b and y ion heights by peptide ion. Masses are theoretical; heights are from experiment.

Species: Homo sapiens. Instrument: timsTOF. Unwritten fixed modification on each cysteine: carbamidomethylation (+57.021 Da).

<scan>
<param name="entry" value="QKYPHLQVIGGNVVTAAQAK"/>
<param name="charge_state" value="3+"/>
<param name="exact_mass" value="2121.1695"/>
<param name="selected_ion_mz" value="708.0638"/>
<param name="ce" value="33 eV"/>
<moz>417.246 448.243 479.769 488.283 497.777 554.319 564.822 582.830 589.330 654.336 668.362 688.399 717.896 767.420 767.430 787.467 803.457 853.473 901.510 933.515 958.532 994.547 997.563 1015.553 1128.637 1227.706 1335.717</moz>
<y>43 35 31 41 47 56 47 42 35 32 29 100 5 39 34 22 55 5 37 35 9 18 32 34 37 21 5</y>
<annotation>"y4" "b7++" "y10++" "y5" "b8++" "b9++" "y12++" "b10++" "y6" "b5" "b12++" "y7" "b13++" "b6" "b14++" "y8" "y16++" "b16++" "y9" "y18++" "y10" "b8" "y19++" "y11" "y12" "y13" "b12"</annotation>
</scan>

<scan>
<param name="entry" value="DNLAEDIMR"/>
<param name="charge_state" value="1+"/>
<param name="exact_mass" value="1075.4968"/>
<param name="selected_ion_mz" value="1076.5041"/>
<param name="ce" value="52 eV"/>
<moz>306.159 343.161 414.198 419.243 534.270 658.268 734.350 961.477</moz>
<y>30 54 35 86 50 100 31 14</y>
<annotation>"y2" "b3" "b4" "y3" "y4" "b6" "y6" "y8"</annotation>
</scan>

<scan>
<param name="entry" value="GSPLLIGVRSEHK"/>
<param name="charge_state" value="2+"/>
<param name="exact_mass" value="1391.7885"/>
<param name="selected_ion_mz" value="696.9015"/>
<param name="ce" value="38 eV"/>
<moz>355.198 468.282 581.366 812.437 925.521 1038.605</moz>
<y>43 100 43 16 47 27</y>
<annotation>"b4" "b5" "b6" "y7" "y8" "y9"</annotation>
</scan>

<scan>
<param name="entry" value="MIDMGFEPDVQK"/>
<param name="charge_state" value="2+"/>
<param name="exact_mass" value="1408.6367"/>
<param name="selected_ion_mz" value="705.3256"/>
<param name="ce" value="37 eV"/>
<moz>360.159 548.221 586.320 695.289 715.362 862.430 919.452 1050.492 1135.480 1165.519</moz>
<y>100 23 52 67 57 59 52 54 61 49</y>
<annotation>"b3" "b5" "y5" "b6" "y6" "y7" "y8" "y9" "b10" "y10"</annotation>
</scan>

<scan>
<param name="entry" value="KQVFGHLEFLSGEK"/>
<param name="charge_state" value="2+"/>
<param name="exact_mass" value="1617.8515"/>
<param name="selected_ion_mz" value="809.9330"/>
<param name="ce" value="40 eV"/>
<moz>420.209 533.293 697.378 809.404 810.462 922.488 939.505 1116.568 1362.705</moz>
<y>100 16 96 41 12 38 32 7 8</y>
<annotation>"y4" "y5" "b6" "y7" "b7" "y8" "b8" "y10" "y12"</annotation>
</scan>

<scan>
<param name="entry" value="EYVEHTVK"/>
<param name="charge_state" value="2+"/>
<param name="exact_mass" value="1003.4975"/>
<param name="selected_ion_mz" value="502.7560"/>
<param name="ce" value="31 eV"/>
<moz>246.181 293.113 347.229 392.182 484.288 521.224 613.330 658.283 712.399 759.331 875.462</moz>
<y>26 48 50 26 78 21 90 10 100 19 31</y>
<annotation>"y2" "b2" "y3" "b3" "y4" "b4" "y5" "b5" "y6" "b6" "y7"</annotation>
</scan>

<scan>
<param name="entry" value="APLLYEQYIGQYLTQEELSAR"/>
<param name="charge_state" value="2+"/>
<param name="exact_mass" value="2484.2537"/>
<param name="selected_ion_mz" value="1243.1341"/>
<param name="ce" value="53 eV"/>
<moz>395.265 558.329 575.315 687.371 704.357 815.430 832.416 933.464 978.493 1046.548 1091.577 1209.611 1276.657 1394.691 1439.721</moz>
<y>100 56 68 23 41 76 56 49 72 65 39 43 8 29 45</y>
<annotation>"b4" "b5" "y5" "b6" "y6" "b7" "y7" "y8" "b8" "y9" "b9" "y10" "b11" "y12" "b12"</annotation>
</scan>

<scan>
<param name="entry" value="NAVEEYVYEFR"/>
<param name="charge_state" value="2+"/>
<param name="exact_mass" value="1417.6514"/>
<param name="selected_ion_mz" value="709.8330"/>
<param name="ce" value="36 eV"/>
<moz>186.087 285.156 322.187 414.198 451.230 543.241 614.293 706.304 713.362 805.373 876.425 1005.468 1134.510 1233.579 1304.616</moz>
<y>31 54 44 35 63 27 66 25 100 21 95 22 83 26 12</y>
<annotation>"b2" "b3" "y2" "b4" "y3" "b5" "y4" "b6" "y5" "b7" "y6" "y7" "y8" "y9" "y10"</annotation>
</scan>

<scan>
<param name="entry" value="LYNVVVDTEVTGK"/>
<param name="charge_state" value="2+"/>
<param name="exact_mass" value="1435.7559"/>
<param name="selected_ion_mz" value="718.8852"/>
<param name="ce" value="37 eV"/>
<moz>277.155 305.182 391.198 404.250 490.266 533.293 589.334 634.341 688.403 749.368 803.430 848.436 947.504 1046.573 1160.616</moz>
<y>24 62 75 31 51 56 23 10 10 27 8 57 100 23 19</y>
<annotation>"b2" "y3" "b3" "y4" "b4" "y5" "b5" "y6" "b6" "y7" "b7" "y8" "y9" "y10" "y11"</annotation>
</scan>